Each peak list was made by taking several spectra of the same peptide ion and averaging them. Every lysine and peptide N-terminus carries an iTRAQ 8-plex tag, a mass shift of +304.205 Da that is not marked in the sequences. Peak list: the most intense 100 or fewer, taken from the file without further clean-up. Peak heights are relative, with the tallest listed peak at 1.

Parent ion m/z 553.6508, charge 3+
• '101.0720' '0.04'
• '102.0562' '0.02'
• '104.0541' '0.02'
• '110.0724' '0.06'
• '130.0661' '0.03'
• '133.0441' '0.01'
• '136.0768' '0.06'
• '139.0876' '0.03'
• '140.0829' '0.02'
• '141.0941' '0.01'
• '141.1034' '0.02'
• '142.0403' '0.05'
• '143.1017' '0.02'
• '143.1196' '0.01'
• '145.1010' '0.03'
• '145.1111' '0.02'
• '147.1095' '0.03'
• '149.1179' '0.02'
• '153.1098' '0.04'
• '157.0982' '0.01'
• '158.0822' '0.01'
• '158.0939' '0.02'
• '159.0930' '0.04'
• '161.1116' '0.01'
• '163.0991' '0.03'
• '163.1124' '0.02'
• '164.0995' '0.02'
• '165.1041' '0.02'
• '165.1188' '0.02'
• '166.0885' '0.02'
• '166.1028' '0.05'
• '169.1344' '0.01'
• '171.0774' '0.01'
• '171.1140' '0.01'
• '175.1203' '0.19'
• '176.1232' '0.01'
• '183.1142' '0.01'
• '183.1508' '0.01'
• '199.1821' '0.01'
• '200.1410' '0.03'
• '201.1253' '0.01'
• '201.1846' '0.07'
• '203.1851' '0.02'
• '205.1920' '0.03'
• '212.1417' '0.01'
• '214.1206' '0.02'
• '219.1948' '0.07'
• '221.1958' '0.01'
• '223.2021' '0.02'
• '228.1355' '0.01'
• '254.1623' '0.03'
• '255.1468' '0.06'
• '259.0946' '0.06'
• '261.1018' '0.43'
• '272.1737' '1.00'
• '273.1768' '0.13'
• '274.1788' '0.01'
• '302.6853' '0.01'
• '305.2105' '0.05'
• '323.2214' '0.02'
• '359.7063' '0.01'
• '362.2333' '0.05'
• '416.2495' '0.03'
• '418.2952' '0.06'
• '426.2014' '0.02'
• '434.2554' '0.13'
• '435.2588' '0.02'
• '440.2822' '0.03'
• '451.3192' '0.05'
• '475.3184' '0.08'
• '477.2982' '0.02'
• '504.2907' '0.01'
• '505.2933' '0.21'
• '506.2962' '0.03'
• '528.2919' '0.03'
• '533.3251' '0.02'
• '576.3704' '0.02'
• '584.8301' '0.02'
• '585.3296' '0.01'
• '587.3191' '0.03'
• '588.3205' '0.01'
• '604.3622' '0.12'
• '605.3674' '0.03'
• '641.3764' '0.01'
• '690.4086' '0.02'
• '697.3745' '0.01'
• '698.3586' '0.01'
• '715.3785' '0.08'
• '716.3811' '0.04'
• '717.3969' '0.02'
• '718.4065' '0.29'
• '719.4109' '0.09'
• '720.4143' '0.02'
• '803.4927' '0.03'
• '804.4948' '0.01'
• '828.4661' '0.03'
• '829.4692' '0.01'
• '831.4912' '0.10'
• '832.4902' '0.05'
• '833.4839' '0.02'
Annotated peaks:
  175.1203 y1
  272.1737 y2
  587.3191 y5
  715.3785 y6
  828.4661 y7
  528.2919 y9(2+)
  434.2554 b1
  505.2933 b2
  604.3622 b3
  718.4065 b4
  831.4912 b5
  158.0939 y1-17
  254.1623 y2-18
  255.1468 y2-17
  697.3745 y6-18
  698.3586 y6-17
  477.2982 a2
  576.3704 a3
  690.4086 a4
  803.4927 a5
  143.1196 AV-28 internal
  171.1140 AV internal
  183.1142 SL-18 internal
  200.1410 NL-28 internal
  201.1253 SL internal
  214.1206 VN internal
  228.1355 NL internal
  440.2822 VNLI internal
  101.0720 immonium Q
  102.0562 immonium E
  305.2105 tag ion
  176.1232 y1 13C
  273.1768 y2 13C
  274.1788 y2 13C2
  435.2588 b1 13C
  506.2962 b2 13C
  588.3205 y5 13C
  605.3674 b3 13C
  716.3811 y6 13C
  717.3969 y6 13C2
  719.4109 b4 13C
  720.4143 b4 13C2
  804.4948 a5 13C
  829.4692 y7 13C
  832.4902 b5 13C
  833.4839 b5 13C2
Peptide call: EAVNLIQSLDPR
Assignment confidence: very strong, 99%
Could also be: n/a
Modified residues: only the fixed ones | Molecular formula: C65[13C]7H123N20[15N]O23 | Calculated mass: 1657.9306 Da | Cleavages seen: 9 of 11 | Protein: RNA polymerase sigma-54 factor (rpoN, P24255) | Species: Escherichia coli

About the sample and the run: The sample under study is from Escherichia coli. Fragmentation method: HCD.